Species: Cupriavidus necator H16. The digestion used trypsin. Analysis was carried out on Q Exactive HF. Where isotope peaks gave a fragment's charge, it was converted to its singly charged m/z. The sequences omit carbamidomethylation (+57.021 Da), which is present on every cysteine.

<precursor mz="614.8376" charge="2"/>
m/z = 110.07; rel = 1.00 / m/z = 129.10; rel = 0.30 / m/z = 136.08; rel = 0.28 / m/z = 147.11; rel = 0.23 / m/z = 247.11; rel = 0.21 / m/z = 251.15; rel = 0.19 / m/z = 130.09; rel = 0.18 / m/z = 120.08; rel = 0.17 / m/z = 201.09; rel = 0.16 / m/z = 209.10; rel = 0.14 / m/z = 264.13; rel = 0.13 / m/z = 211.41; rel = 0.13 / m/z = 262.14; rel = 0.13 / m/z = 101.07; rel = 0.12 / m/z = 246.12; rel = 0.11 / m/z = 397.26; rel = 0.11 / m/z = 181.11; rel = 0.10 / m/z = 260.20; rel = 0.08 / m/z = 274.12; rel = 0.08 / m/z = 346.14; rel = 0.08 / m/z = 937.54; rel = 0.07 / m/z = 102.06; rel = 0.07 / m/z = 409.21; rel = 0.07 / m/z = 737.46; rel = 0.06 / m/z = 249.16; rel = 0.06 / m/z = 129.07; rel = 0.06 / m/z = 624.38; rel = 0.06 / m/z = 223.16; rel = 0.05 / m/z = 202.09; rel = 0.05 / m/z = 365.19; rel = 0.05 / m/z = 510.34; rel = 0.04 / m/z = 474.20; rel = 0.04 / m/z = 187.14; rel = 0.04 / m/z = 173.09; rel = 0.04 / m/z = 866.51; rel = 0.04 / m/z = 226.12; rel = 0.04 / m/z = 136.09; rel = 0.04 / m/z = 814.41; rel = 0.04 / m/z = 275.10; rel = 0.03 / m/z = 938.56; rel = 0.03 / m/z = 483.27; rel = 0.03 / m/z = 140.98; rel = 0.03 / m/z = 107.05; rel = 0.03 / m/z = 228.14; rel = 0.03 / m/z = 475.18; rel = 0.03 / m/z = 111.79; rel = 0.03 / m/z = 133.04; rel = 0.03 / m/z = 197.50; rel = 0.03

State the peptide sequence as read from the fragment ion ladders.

Precursor at m/z 614.8376 and 2+, hence neutral mass 1227.661 Da.

The y series is read from the C-terminus and starts from water plus a proton (19.018):
y1 147.11: +128.09 = K
y2 260.20: +113.09 = L/I
y3 397.26: +137.06 = H
y4 510.34: +113.08 = L/I
y5 624.38: +114.04 = N
y6 737.46: +113.08 = L/I
y7 866.51: +129.05 = E
y8 937.54: +71.03 = A
Remainder from the last y ion to MH+: 291.13 = perhaps Q + Y (order unknown)

The steps fix [291.13]AELNLHLK, where a mass stands for residues that they leave open. Leu and Ile weigh the same, so both are written L.

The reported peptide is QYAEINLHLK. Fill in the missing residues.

291.13 = QY (calculated 291.122)
Peptide mass: 1227.661 Da (calculated).

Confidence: near certain, 99%
Assigned peaks: [(101.07, "a1"), (102.06, "imm(E)"), (110.07, "imm(H)"), (129.10, "y1-H2O"), (130.09, "y1-NH3"), (136.08, "imm(Y)"), (147.11, "y1"), (173.09, "internal AE-CO"), (201.09, "internal AE"), (223.16, "internal LH-CO"), (251.15, "internal LH"), (260.20, "y2"), (264.13, "a2"), (274.12, "b2-H2O"), (275.10, "b2-NH3"), (346.14, "b3-NH3"), (365.19, "internal NLH"), (397.26, "y3"), (474.20, "b4-H2O"), (475.18, "b4-NH3"), (510.34, "y4"), (624.38, "y5"), (737.46, "y6"), (814.41, "b7-H2O"), (866.51, "y7"), (937.54, "y8")]